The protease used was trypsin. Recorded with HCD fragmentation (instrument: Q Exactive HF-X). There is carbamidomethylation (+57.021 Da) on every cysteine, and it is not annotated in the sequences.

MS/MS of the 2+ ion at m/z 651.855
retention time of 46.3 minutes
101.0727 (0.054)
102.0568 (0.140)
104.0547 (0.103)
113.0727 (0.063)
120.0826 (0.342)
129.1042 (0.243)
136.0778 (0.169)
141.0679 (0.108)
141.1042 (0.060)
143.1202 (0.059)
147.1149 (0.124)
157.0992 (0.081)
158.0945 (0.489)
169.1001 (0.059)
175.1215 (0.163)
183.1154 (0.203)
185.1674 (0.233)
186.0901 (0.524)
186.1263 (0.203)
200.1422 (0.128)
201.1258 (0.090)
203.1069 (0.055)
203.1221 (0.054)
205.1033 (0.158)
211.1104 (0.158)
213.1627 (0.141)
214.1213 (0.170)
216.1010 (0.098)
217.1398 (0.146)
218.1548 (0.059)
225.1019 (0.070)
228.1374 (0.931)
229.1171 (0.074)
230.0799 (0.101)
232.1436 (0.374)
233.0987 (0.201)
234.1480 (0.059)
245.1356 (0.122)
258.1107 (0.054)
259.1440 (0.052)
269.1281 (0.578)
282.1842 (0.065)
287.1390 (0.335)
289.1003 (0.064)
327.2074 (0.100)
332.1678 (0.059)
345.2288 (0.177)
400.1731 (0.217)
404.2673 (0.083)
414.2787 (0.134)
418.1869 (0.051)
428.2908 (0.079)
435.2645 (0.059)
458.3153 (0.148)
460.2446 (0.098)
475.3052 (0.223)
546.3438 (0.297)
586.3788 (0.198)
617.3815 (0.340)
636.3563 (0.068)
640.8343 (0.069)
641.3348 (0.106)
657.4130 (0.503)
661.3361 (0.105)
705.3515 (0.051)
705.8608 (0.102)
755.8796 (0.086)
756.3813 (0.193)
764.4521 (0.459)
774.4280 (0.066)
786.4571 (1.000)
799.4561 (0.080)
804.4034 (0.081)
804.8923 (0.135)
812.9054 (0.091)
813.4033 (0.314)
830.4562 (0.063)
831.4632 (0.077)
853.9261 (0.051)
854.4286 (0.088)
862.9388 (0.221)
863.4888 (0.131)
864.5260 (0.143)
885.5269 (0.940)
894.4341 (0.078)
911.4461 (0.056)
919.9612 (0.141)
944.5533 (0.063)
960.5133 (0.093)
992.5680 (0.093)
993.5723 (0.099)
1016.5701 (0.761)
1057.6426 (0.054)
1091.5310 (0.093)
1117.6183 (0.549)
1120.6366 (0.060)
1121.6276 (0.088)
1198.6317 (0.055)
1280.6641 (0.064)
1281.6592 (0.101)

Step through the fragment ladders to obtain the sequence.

Precursor m/z = 651.855, charge = 2+, neutral mass = 1301.695 Da.

The y series goes from the C-terminus, and its starting value is water plus a proton (19.018):
y1 175.1215: +156.1037 = R
y2 232.1436: +57.0221 = G
y3 345.2288: +113.0852 = L/I
y4 458.3153: +113.0865 = L/I
y5 586.3788: +128.0635 = Q
y6 657.4130: +71.0342 = A
y7 786.4571: +129.0441 = E
y8 885.5269: +99.0698 = V
y9 1016.5701: +131.0432 = M
y10 1117.6183: +101.0482 = T
Gap from the last y ion to MH+: 185.08 = a gap consistent with A + N, or G + Q

b series read N-terminus first; origin at a proton (1.007):
b2 186.0901: +185.0828 = a gap consistent with A + N, or G + Q
b3 287.1390: +101.0489 = T

Reading, N- to C-terminus: [185.0828 Da]TMVEAQLLGR (unresolved stretches are given as masses). Leu and Ile weigh the same, so both are written L.

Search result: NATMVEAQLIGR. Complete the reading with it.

NA weighs 185.080, for the gap of 185.0828.
The peptide's calculated mass is 1301.676 Da.

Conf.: confident
Ion assignments: immonium Q (101.0727), immonium E (102.0568), immonium M (104.0547), a2 (158.0945), y1 (175.1215), b2 (186.0901), y2 (232.1436), a3 (259.1440), b3-H2O (269.1281), b3 (287.1390), internal TMV (332.1678), y3 (345.2288), b4-H2O (400.1731), y4 (458.3153), y5 (586.3788), y6 (657.4130), y7 (786.4571), y8 (885.5269), y9 (1016.5701), y10 (1117.6183)
Looks chimeric with: INVNTECQEVFAAATRK [z=3] - y1 (147.1149), b2 (228.1374), b3 (327.2074), y3 (404.2673), y4 (475.3052), y5 (546.3438), y6 (617.3815), y7 (764.4521), y9 (992.5680), y11 (1280.6641)